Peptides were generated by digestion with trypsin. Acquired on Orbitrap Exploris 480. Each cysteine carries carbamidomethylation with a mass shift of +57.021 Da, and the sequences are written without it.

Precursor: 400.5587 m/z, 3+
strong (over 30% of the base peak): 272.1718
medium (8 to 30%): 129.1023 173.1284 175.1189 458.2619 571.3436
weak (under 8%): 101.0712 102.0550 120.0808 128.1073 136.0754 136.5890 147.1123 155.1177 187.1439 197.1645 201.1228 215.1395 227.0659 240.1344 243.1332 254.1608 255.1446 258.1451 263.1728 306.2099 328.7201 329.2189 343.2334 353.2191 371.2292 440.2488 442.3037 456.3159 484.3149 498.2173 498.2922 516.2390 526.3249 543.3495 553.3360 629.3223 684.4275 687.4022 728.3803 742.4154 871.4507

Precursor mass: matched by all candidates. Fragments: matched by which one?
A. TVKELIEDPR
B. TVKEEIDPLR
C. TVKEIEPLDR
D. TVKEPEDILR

A, i.e. TVKELIEDPR. Number of matched b and y ions: 12 for A, 6 for B, 8 for C and 6 for D.

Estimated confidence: very strong
Matched peaks: 175.1189 y1, 272.1718 y2, 136.5890 y2^2, 516.2390 y4, 629.3223 y5, 742.4154 y6, 871.4507 y7, 201.1228 b2, 329.2189 b3, 458.2619 b4, 571.3436 b5, 684.4275 b6, 254.1608 y2-H2O, 255.1446 y2-NH3, 440.2488 b4-H2O, 553.3360 b5-H2O, 173.1284 a2, 543.3495 a5, 215.1395 internal-EL-CO, 240.1344 internal-KE-H2O, 243.1332 internal-EL, 258.1451 internal-KE, 353.2191 internal-KEL-H2O, 371.2292 internal-KEL, 484.3149 internal-KELI, 102.0550 imm(E)